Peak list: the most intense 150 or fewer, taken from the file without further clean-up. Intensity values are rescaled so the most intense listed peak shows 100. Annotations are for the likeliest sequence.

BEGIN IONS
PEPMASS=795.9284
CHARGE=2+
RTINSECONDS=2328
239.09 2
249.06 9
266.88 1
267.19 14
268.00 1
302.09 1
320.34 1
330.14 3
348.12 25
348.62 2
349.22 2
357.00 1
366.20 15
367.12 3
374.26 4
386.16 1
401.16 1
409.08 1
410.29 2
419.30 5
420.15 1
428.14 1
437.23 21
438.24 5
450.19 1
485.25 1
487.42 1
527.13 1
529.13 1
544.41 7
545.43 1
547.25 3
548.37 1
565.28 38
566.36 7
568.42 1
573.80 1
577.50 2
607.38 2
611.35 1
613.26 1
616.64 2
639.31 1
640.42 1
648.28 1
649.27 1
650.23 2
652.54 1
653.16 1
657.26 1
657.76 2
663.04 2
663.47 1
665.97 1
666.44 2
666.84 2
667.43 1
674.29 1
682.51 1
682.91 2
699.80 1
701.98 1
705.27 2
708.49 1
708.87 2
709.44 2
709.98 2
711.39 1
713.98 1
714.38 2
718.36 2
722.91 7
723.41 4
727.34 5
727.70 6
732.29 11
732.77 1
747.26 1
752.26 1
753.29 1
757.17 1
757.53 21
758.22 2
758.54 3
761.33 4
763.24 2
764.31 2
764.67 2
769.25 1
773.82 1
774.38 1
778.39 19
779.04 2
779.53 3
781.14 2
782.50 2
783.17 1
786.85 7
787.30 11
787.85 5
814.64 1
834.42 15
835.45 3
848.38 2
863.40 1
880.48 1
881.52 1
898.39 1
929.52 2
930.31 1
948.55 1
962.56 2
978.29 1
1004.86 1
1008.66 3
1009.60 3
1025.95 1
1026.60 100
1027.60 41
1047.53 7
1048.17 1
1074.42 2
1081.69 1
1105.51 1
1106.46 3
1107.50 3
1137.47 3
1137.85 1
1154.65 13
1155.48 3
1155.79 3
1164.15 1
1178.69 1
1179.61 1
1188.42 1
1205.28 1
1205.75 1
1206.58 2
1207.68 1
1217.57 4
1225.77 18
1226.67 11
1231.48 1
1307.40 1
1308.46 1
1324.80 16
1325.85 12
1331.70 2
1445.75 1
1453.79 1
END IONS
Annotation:
374.26: y3
544.41: y5
757.53: y7
929.52: y9
1026.60: y10
1154.65: y11
1225.77: y12
1324.80: y13
663.04: y13 2+
267.19: b2
366.20: b3
437.23: b4
565.28: b5
834.42: b8
1047.53: b10
1217.57: b12
1331.70: b13
1008.66: y10-H2O
1009.60: y10-NH3
249.06: b2-H2O
348.12: b3-H2O
419.30: b4-H2O
547.25: b5-H2O
787.30: precursor-H2O 2+
367.12: b3 isotope
420.15: b4-H2O isotope
438.24: b4 isotope
545.43: y5 isotope
566.36: b5 isotope
835.45: b8 isotope
1027.60: y10 isotope
1155.48: y11 isotope
1226.67: y12 isotope
1325.85: y13 isotope
First choice: HEVAKPGDNVGLNIK
Confidence: 0.99
Theoretical neutral mass: 1589.8526 Da; Explained intensity: 66%; Species: Prymnesium parvum; Observed mass: 1589.842 Da; Residues the ladder does not order: H1-E2, G7-D8, N9-V10, G11-L12, I14-K15

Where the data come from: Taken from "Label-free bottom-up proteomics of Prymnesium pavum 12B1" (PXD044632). This sample is of Prymnesium parvum origin. The sample: strain: 12B1; material: lyophilized cell pellet; extract: tryptic peptides (urea/SDS lysate). Digestion protease: trypsin. Instrument: Orbitrap Fusion; fragmentation: CID. Fragment m/z values are accurate only to about 0.5.